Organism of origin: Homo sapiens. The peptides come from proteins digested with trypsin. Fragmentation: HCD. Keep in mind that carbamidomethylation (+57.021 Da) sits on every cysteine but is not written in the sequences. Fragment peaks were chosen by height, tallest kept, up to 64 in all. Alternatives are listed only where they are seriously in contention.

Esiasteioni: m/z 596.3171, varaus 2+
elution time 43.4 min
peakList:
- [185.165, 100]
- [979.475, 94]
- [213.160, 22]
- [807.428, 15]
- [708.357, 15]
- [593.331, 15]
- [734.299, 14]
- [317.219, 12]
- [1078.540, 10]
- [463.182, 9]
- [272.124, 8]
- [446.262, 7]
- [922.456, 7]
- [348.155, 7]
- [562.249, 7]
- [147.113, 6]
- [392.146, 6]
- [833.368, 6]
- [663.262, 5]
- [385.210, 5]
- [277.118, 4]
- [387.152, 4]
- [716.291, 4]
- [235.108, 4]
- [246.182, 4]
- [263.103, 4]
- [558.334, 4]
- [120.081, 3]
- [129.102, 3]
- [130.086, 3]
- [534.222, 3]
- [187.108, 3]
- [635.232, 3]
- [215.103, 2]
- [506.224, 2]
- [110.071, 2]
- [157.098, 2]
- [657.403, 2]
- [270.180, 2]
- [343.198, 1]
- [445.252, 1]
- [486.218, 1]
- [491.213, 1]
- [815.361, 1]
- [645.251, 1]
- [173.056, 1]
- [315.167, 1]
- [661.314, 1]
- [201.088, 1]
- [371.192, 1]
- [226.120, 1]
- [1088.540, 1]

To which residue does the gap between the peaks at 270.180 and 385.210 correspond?
Subtraction gives 115.030, which matches the residue mass of aspartate (D) (115.027).

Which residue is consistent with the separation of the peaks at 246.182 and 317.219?
The match is alanine (A): gap 71.037, residue mass 71.037.

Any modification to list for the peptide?
The answer is no.

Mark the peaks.
ion	m/z
y(1)	147.113
y(2)	246.182
y(3)	317.219
y(4)	446.262
y(5)	593.331
y(6)	708.357
y(7)	807.428
y(8)	922.456
y(9)	979.475
y(10)	1078.540
b(2)	213.160
b(3)	270.180
b(4)	385.210
y(1)-H2O	129.102
y(1)-NH3	130.086
a(2)	185.165
internal-VG	157.098
internal-GD	173.056
internal-DV-CO	187.108
internal-EA	201.088
internal-DV	215.103
internal-DF-CO	235.108
internal-DF	263.103
internal-VGD	272.124
internal-FE	277.118
internal-FEA	348.155
internal-VGDV	371.192
internal-GDVD	387.152
internal-DFE	392.146
internal-DFEA	463.182
internal-VDFE	491.213
imm(F)	120.081

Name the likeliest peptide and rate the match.
LVGDVDFEAVK (prob. 0.99)

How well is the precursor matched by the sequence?
We calculate m/z 596.3164, so the error is +1.1 ppm.

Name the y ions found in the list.
y1, y2, y3, y4, y5, y6, y7, y8, y9 and y10.

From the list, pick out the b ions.
b2, b3 and b4.

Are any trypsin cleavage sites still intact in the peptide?
No missed sites.